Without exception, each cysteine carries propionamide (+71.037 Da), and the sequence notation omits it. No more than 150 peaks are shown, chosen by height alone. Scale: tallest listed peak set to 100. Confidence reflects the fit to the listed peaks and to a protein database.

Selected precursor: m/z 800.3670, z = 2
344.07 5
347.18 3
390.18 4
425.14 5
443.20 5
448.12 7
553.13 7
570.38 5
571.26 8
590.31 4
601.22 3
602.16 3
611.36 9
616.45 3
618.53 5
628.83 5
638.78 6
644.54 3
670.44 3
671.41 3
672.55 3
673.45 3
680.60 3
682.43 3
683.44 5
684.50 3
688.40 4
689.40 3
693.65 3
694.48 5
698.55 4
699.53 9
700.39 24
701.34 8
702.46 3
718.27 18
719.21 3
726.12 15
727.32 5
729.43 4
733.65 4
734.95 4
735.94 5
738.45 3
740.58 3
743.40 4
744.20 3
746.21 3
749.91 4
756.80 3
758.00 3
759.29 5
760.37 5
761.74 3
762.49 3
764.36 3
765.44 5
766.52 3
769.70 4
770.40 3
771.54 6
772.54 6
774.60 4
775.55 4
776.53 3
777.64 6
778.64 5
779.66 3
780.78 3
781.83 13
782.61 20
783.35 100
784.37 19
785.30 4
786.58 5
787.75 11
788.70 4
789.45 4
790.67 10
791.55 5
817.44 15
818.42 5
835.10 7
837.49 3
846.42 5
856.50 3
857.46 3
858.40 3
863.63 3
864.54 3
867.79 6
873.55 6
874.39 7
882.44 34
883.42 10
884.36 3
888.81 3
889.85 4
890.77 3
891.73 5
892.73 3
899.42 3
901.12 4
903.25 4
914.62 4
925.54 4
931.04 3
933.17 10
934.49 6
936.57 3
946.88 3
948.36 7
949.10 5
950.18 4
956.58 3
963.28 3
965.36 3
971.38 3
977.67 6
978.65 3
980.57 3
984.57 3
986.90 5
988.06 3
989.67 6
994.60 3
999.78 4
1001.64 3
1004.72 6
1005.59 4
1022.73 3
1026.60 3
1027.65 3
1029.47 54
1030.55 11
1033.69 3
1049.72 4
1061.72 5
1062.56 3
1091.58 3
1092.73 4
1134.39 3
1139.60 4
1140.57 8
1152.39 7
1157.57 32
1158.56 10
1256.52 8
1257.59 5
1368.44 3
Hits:
1. EDVVQFVGDYTDGR - 99%
Monoisotopic mass: 1598.7213 Da
Error: -1.1 ppm
Matched intensity: 41%
Bond coverage: 8 of 13
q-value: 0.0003
Measured neutral mass: 1598.719 Da
Residues whose order the peaks leave open: E1-V3, Y10-T11, D12-R14
Peak annotations: 783.35 y7, 1029.47 y9, 882.44 y8, 1157.57 y10, 700.39 b6-H2O, 784.37 y7+i, 718.27 b6, 726.12 y6, 817.44 b7, 1030.55 y9+i, 883.42 y8+i, 1158.56 y10+i, 611.36 y5, 571.26 b5, 874.39 b8, 727.32 y6+i, 818.42 b7+i, 443.20 b4, 344.07 b3, 719.21 b6+i, 347.18 y3

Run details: The sample: run type: fraction series; organism: Methanosaeta and Candidatus Velamenicoccus archaeovorus (enrichment culture); material: cells; medium: methanogenic medium with limonene as carbon source; fraction: gel slice 10. The proteins were cleaved with trypsin. For these measurements the instrument was LTQ Orbitrap Velos and fragmentation was done by CID. The fragment scans are low resolution (about ±0.5 m/z).